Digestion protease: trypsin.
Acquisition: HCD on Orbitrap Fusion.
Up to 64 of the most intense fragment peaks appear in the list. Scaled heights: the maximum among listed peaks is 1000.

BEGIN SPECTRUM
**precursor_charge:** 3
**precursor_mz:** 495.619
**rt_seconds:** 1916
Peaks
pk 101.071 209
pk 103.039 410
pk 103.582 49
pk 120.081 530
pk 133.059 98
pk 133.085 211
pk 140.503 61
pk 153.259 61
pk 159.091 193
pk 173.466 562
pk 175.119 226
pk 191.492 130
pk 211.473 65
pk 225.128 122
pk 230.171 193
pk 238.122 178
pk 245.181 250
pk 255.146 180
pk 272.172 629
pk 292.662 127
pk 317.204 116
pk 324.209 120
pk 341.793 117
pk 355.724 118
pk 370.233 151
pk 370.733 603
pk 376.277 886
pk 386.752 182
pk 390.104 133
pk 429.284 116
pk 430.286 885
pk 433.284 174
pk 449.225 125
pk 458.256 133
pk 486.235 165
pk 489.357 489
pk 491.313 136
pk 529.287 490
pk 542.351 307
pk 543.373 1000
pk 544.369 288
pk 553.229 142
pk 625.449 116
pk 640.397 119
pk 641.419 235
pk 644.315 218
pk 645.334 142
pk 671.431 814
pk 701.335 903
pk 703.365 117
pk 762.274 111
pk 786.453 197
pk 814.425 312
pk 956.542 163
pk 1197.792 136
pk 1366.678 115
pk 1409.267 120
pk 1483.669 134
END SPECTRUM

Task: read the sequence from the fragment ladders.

The precursor appears at m/z 495.619 with charge 3+; its neutral mass is 1483.835 Da.

y ladder from the C-terminus, baseline water + proton = 19.018:
y1 175.119: +156.101 = R
y2 272.172: +97.053 = P
y3 458.256: +186.084 = W
y4 529.287: +71.031 = A
y5 644.315: +115.028 = D
y6 701.335: +57.020 = G
y7 814.425: +113.090 = L/I
From the last y ion to the whole peptide (MH+): 670.42 = a gap (residues unknown)

b series from the N-terminal end, starting value H+ (1.007):
b1 317.204: +316.197 = S with the terminal +229.16
b2 430.286: +113.082 = L/I
b3 543.373: +113.087 = L/I
b4 671.431: +128.058 = Q

We match the spectrum to (+229.16)-SLLQLGDAWPR, calculated mass 1483.835 Da. The steps do not tell L from I, so the letters chosen there are not shown by the ladders.

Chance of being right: 0.99
Peak annotations:
ion	m/z
y1 +R	175.12
y2 +P	272.17
y3 +W	458.26
y4 +A	529.29
y5 +D	644.32
y6 +G	701.34
y7 +L	814.43
b1 +(+229.16)-S	317.20
b2 +L	430.29
b3 +L	543.37
b4 +Q	671.43
y2-NH3	255.15
imm(Q)	101.07
imm(W)	159.09
tag ion	230.17